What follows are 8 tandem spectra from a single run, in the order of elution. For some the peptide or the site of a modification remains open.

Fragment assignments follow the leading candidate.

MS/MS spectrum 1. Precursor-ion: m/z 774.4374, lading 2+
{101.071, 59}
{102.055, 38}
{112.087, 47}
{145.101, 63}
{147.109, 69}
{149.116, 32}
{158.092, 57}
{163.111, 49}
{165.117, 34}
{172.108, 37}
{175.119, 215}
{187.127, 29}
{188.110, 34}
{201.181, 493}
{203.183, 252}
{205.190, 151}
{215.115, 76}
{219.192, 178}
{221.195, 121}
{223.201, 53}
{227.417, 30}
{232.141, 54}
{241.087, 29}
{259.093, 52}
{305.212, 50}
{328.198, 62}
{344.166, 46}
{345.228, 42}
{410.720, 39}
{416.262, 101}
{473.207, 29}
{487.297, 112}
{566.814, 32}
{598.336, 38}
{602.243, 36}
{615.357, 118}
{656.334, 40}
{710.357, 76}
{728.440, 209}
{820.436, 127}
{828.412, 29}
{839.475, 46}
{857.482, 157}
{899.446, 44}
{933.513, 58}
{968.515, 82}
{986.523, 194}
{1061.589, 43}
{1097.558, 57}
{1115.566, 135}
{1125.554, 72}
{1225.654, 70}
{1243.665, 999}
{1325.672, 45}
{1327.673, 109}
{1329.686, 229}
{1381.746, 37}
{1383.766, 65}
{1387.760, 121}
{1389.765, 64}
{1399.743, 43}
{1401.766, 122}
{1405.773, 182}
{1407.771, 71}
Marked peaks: y1 (175.119); y2 (232.141); y3 (345.228); y4 (416.262); y5 (487.297); y6 (615.357); y7 (728.440); y8 (857.482); y9 (986.523); y10 (1115.566); b4 (820.436); b5 (933.513); b6 (1061.589); b7^2 (566.814); y1-NH3 (158.092); y2-NH3 (215.115); y3-NH3 (328.198); y6-NH3 (598.336); y8-H2O (839.475); y9-H2O (968.515); y10-H2O (1097.558); Q immonium (101.071); E immonium (102.055); R-NH3 immonium (112.087); tag ion (305.212)
Match: (+304.21)-KEEELQAALGR
Posterior probability: 0.80
Close rivals: K(+304.21)EEELQAALGR (0.20)

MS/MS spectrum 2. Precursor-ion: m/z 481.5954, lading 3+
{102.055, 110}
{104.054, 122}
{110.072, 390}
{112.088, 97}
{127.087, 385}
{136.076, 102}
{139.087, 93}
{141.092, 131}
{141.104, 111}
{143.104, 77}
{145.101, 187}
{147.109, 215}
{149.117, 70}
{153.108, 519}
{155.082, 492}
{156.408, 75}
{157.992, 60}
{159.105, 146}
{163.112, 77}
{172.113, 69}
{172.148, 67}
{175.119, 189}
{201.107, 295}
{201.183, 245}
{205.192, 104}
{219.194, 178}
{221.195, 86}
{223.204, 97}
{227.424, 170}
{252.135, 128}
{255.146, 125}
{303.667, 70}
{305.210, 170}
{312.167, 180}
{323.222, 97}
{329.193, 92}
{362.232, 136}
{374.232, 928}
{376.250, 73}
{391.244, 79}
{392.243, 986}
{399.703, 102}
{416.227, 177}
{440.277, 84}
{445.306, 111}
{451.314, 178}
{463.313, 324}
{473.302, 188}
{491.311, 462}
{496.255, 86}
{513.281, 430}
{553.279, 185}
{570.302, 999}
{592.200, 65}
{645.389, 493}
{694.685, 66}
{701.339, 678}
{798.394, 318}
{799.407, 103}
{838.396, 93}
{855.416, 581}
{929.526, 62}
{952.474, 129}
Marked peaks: y1 (175.119); y3 (329.193); y4 (416.227); y5 (513.281); y6 (570.302); y7 (701.339); y8 (798.394); y8^2 (399.703); y9 (855.416); y10 (952.474); b1 (392.243); b2 (491.311); b4 (645.389); y2-NH3 (255.146); y3-NH3 (312.167); y5-NH3 (496.255); y6-NH3 (553.279); y9-NH3 (838.396); b2-H2O (473.302); a2 (463.313); internal-PG-CO (127.087); internal-PG (155.082); internal-PGP (252.135); M immonium (104.054); R-NH3 immonium (112.088)
Match: (+304.21)-SVPGPMGPSGPR
Posterior probability: 0.99

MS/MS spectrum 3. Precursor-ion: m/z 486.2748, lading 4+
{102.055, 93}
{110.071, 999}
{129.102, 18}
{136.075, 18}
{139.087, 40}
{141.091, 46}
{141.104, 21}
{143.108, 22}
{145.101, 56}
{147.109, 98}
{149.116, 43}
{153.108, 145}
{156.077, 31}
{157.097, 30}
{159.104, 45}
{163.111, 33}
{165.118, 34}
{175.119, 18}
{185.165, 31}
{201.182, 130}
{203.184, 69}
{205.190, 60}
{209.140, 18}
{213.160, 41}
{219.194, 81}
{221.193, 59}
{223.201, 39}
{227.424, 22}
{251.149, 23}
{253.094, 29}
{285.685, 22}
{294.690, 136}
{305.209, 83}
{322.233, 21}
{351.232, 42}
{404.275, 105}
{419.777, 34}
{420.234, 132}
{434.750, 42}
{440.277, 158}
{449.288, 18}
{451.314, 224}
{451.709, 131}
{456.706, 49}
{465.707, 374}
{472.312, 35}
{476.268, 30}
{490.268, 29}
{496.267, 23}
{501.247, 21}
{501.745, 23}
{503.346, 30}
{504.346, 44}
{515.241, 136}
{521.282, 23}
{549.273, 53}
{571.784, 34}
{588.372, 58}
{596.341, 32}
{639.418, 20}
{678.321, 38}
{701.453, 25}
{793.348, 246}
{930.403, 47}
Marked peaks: y1 (451.314); y2 (588.372); y2^2 (294.690); y3 (701.453); y3^2 (351.232); y5^3 (305.209); b1 (420.234); b2 (549.273); b3 (678.321); b4 (793.348); b5 (930.403); b5^2 (465.707); b6^2 (515.241); b7^2 (571.784); b5-H2O^2 (456.706); a2 (521.282); internal-VL-CO (185.165); internal-VL (213.160); internal-LH (251.149); internal-DH (253.094); E immonium (102.055); H immonium (110.071)
Match: (+304.21)-DEEDHVLVLHK(+304.21)
Posterior probability: 0.99

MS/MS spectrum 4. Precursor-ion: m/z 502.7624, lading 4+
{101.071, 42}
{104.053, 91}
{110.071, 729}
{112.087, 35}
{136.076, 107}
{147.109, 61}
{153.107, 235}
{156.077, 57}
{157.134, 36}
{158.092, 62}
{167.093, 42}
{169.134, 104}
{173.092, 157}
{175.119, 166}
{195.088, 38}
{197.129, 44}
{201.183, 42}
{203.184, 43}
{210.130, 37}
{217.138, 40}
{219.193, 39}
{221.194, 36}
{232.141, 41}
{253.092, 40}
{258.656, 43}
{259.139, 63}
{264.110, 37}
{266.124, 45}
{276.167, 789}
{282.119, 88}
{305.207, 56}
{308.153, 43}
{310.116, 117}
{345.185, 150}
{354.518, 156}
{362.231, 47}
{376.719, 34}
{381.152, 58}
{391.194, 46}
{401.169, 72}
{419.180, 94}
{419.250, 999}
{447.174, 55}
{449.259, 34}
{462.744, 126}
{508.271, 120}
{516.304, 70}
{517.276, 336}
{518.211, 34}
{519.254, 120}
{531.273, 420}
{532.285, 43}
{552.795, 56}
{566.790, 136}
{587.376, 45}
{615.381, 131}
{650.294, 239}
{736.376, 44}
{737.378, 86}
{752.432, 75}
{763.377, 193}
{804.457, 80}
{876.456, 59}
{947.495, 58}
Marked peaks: y1 (175.119); y2 (276.167); y3 (391.194); y4 (519.254); y5 (650.294); y6 (763.377); y7 (876.456); y8 (947.495); b1 (419.250); b2 (516.304); b3 (615.381); b4 (752.432); b4^2 (376.719); b6^2 (462.744); b7^2 (531.273); b7^3 (354.518); b8^2 (566.790); y1-NH3 (158.092); y2-NH3 (259.139); a3 (587.376); internal-GH-CO (167.093); internal-PV-CO (169.134); internal-GH (195.088); internal-PV (197.129); internal-HN(+0.98) (253.092); internal-GHA (266.124); internal-HN(+0.98)G (310.116); internal-N(+0.98)GHA (381.152); internal-HN(+0.98)GH (447.174); Q immonium (101.071); M immonium (104.053); H immonium (110.071); R-NH3 immonium (112.087)
Match: (+304.21)-NPVHN(+0.98)GHALLMQDTR
Posterior probability: 0.95

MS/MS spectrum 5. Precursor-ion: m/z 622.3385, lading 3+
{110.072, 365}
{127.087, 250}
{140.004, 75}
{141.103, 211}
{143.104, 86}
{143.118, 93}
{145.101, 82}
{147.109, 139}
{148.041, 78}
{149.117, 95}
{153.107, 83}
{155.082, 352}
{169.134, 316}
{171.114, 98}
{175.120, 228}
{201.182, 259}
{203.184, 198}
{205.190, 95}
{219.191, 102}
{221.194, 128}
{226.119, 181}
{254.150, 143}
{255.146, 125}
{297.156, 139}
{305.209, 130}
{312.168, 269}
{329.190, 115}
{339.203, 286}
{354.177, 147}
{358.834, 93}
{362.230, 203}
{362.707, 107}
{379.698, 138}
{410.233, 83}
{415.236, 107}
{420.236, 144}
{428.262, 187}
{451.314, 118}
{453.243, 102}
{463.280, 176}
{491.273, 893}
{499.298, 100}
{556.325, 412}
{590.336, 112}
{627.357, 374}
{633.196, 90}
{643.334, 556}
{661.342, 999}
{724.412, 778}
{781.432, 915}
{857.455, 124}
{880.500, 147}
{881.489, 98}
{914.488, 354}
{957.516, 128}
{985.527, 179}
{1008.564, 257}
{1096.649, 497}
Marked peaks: y1 (175.120); y3 (329.190); y4 (428.262); y5 (499.298); y6 (556.325); y7 (627.357); y8 (724.412); y8^2 (362.707); y9 (781.432); y10 (880.500); y12 (1008.564); b1 (362.230); b2 (491.273); b4 (661.342); b6 (857.455); b7 (914.488); b8 (985.527); y2-NH3 (255.146); y3-NH3 (312.168); b4-H2O (643.334); a2 (463.280); internal-GP-CO (127.087); internal-AV-CO (143.118); internal-GP (155.082); internal-AV (171.114); internal-GPA (226.119); internal-GPV (254.150); internal-PAGA (297.156); internal-PAGAVG (453.243)
Match: (+304.21)-GEP(+15.99)GPVGAVGPAGAVGPR
Posterior probability: 0.75
Close rivals: something else (0.25)

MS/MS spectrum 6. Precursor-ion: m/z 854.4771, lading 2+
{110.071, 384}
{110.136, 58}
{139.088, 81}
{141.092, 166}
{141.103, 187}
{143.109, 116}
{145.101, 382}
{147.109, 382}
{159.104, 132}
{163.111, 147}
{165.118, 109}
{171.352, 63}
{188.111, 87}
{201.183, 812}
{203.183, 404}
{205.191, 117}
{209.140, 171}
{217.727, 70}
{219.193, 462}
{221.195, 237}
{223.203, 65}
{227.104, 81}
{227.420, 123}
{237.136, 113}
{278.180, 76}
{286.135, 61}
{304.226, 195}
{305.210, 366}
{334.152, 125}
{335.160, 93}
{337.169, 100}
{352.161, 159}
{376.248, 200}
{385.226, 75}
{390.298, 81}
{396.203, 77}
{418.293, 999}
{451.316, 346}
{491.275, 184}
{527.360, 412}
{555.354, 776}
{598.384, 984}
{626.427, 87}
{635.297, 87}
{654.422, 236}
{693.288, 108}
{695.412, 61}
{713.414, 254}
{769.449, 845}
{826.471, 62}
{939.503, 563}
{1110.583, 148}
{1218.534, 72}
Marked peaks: y1 (451.316); y2 (598.384); y3 (713.414); y5 (939.503); b1 (418.293); b2 (555.354); b3 (654.422); b4 (769.449); b4^2 (385.226); b7 (1110.583); a1 (390.298); a2 (527.360); a3 (626.427); internal-HV-CO (209.140); internal-PE (227.104); internal-HV (237.136); internal-HVD (352.161); H immonium (110.071); tag ion (305.210)
Match: (+304.21)-LHVDPEN(+0.98)FK(+304.21)
Posterior probability: 0.99

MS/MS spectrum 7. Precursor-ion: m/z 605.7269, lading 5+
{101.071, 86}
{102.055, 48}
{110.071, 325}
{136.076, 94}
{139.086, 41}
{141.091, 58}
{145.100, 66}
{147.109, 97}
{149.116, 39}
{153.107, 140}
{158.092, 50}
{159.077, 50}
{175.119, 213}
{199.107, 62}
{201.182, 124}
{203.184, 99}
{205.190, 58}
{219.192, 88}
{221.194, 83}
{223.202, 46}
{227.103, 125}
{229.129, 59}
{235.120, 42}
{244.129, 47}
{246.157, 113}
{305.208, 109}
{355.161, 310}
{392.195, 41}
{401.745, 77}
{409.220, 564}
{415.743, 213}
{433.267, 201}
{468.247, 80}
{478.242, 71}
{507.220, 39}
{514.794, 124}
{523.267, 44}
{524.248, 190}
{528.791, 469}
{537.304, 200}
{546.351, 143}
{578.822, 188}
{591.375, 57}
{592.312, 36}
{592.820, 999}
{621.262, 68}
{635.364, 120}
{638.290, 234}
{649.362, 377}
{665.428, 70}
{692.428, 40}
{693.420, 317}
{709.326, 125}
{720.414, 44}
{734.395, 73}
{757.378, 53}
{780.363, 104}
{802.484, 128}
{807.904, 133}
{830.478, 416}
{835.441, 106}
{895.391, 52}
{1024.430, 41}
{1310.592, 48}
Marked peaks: y1 (175.119); y2 (246.157); y3 (409.220); y4 (524.248); y5 (638.290); y6 (709.326); y6^2 (355.161); y7 (780.363); y8 (895.391); y9 (1024.430); y11^2 (757.378); y12^2 (807.904); b1 (433.267); b2 (546.351); b3 (693.420); b4 (830.478); b4^2 (415.743); b6^2 (528.791); b7^2 (592.820); b8^2 (649.362); y1-NH3 (158.092); y2-NH3 (229.129); y3-NH3 (392.195); y4-NH3 (507.220); y5-NH3 (621.262); a3 (665.428); a4 (802.484); internal-TG (159.077); internal-PE-CO (199.107); internal-PE (227.103); internal-HP (235.120); internal-PEQL (468.247); internal-TGK(+304.21) (591.375); internal-TGK(+304.21)E (720.414); internal-GK(+304.21)ED (734.395); Q immonium (101.071); E immonium (102.055); H immonium (110.071); Y immonium (136.076)
Match: (+304.21)-QLFHPEQLITGK(+304.21)EDAANN(+0.98)YAR
Posterior probability: 0.98

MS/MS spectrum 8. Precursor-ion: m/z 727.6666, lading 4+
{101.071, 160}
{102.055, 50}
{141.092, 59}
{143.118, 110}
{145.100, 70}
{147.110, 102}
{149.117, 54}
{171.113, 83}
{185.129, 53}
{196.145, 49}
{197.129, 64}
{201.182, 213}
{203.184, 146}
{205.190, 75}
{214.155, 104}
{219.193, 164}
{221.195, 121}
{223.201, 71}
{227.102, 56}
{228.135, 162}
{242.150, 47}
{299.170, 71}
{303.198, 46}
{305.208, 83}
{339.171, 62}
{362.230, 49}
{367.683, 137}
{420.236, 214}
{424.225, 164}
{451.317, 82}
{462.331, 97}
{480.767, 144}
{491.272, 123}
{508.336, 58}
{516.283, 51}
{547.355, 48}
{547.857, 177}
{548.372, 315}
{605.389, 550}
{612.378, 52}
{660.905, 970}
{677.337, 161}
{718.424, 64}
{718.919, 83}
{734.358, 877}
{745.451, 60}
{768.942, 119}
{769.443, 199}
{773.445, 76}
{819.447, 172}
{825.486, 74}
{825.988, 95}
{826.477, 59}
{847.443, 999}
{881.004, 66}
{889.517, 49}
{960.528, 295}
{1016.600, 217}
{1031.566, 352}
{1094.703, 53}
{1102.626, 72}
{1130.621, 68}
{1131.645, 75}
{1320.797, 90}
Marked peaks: none
Match: no peptide assigned

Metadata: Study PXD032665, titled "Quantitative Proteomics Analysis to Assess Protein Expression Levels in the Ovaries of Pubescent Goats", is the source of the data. This sample is of Capra hircus origin. Experimental condition: strain: Anhui white goat; material: ovary; itraq mix: prepubertal and pubertal ovaries. The proteins had been digested by trypsin. Instrument | Q Exactive HF.